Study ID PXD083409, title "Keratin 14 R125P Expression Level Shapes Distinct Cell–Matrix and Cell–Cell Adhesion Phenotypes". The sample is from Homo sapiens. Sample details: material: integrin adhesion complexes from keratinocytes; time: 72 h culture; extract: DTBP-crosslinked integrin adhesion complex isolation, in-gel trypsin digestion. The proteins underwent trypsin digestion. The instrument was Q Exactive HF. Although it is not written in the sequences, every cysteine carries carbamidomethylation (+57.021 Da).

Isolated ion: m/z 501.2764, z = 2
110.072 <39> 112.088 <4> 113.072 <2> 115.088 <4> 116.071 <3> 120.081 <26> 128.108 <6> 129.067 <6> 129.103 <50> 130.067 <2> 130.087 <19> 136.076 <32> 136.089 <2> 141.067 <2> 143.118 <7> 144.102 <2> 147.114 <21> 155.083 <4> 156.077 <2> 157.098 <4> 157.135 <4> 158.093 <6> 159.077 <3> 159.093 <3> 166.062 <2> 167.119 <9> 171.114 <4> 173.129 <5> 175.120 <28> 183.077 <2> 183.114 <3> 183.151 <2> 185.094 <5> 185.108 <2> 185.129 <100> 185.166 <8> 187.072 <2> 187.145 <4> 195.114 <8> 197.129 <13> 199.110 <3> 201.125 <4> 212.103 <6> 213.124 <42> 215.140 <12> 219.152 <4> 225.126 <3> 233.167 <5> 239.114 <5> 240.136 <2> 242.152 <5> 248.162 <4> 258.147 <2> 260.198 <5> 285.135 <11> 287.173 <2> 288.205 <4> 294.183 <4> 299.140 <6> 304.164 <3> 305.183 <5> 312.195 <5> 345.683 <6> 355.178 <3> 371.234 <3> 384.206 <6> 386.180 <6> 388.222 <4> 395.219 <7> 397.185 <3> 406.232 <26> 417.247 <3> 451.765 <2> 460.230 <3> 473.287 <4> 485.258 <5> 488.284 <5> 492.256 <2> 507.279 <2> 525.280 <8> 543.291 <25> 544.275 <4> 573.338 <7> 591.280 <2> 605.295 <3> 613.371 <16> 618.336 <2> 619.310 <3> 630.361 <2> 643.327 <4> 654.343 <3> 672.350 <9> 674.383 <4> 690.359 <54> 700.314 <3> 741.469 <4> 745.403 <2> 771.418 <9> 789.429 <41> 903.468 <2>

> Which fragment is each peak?
mz,ion
147.114,y1 +K
248.162,y2 +T
305.183,y3 +G
406.232,y4 +T
543.291,y5 +H
690.359,y6 +F
345.683,y6(2+)
789.429,y7 +V
395.219,y7(2+)
451.765,y8(2+) +L
213.124,b2 +[+42.0106]-GL
312.195,b3 +V
129.103,y1-H2O
130.087,y1-NH3
287.173,y3-H2O
388.222,y4-H2O
525.280,y5-H2O
672.350,y6-H2O
771.418,y7-H2O
195.114,b2-H2O
294.183,b3-H2O
185.129,a2
141.067,int. TG-H2O
159.077,int. TG
239.114,int. HT
285.135,int. FH
384.206,int. VFH
397.185,int. HTGT
110.072,immonium H
120.081,immonium F

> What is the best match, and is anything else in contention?
[+42.0106]-GLVFHTGTK (prob. 85%)

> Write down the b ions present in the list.
b2 and b3.

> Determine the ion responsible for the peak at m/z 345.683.
It is y6(2+) at m/z 345.683: the last 6 residues (FHTGTK), charge 2+.

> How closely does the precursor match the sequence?
Calc. m/z 501.2744, error +4.1 ppm.

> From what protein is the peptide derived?
Laminin subunit alpha-3 (LAMA3, Q16787), residues 3023 to 3031.